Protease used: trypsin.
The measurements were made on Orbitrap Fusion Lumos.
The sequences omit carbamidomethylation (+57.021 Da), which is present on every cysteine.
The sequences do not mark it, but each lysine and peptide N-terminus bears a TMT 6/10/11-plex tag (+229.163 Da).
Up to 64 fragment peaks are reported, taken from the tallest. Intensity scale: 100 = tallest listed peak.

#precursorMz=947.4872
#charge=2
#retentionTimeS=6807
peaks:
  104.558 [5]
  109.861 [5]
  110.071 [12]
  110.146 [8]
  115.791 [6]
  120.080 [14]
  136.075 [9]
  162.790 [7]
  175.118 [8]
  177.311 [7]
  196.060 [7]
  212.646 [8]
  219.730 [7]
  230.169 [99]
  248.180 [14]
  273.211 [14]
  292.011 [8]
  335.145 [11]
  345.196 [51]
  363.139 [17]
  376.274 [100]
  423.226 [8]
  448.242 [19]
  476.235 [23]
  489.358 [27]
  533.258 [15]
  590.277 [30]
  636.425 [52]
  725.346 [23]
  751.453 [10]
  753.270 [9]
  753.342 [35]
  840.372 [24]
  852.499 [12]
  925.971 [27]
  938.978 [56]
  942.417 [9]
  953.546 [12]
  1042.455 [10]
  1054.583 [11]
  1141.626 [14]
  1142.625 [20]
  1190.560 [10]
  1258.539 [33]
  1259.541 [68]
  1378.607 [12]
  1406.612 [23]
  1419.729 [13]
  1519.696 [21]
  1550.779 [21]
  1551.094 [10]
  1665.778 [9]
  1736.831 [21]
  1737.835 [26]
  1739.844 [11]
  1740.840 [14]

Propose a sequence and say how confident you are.
DMGGYSTTTDFIK
ID confidence: 0.99

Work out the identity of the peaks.
376.274 -> y1+, 489.358 -> y2+, 636.425 -> y3+, 751.453 -> y4+, 852.499 -> y5+, 953.546 -> y6+, 1054.583 -> y7+, 1141.626 -> y8+, 345.196 -> b1+, 476.235 -> b2+, 533.258 -> b3+, 590.277 -> b4+, 753.342 -> b5+, 840.372 -> b6+, 1258.539 -> b10+, 448.242 -> a2+, 725.346 -> a5+, 938.978 -> precursor-NH3++, 120.080 -> imm F, 136.075 -> imm Y, 230.169 -> whole tag

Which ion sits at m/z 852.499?
The peak at m/z 852.499 is the ion y5+, which here means the last 5 residues (TDFIK), charge 1+.

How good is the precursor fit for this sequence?
The calculated m/z equals 947.4871; accordingly, the error equals +0.2 ppm.